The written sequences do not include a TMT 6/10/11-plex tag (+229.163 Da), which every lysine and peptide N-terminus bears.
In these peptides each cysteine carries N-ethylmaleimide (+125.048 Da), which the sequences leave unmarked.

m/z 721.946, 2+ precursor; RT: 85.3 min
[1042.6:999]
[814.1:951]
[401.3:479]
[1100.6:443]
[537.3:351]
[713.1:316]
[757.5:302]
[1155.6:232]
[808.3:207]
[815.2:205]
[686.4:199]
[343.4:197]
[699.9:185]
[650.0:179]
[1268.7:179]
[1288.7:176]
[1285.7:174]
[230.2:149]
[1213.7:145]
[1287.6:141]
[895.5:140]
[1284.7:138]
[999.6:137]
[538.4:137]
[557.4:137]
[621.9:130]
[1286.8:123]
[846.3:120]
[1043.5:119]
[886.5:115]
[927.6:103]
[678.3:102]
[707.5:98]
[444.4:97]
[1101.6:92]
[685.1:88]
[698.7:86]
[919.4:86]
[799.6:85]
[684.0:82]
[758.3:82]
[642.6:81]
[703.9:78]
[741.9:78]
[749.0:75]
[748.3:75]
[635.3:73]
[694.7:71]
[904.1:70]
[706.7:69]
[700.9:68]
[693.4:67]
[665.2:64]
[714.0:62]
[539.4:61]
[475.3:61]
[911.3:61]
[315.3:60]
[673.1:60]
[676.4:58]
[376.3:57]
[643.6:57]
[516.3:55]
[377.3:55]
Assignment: LTLEQIDLIR 99%
Modified residues: only the fixed ones | Calculated mass: 1441.8707 Da | Intensity explained: 43% | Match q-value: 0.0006 | Observed mass: 1441.877 Da
Assigned peaks: 315.3 = a1, 343.4 = b1, 401.3 = y3, 444.4 = b2, 516.3 = y4, 557.4 = b3, 686.4 = b4, 713.1 = precursor-H2O^2, 757.5 = y6, 758.3 = y6 iso1, 886.5 = y7, 927.6 = b6, 999.6 = y8, 1042.6 = b7, 1043.5 = b7 iso1, 1100.6 = y9, 1101.6 = y9 iso1, 1155.6 = b8, 1268.7 = b9

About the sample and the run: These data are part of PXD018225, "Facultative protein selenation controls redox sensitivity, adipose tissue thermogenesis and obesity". The sample derives from Mus musculus. Proteolysis: trypsin. Run on LTQ Orbitrap Velos, fragmented with CID. Expect fragment mass errors of up to 0.5 m/z.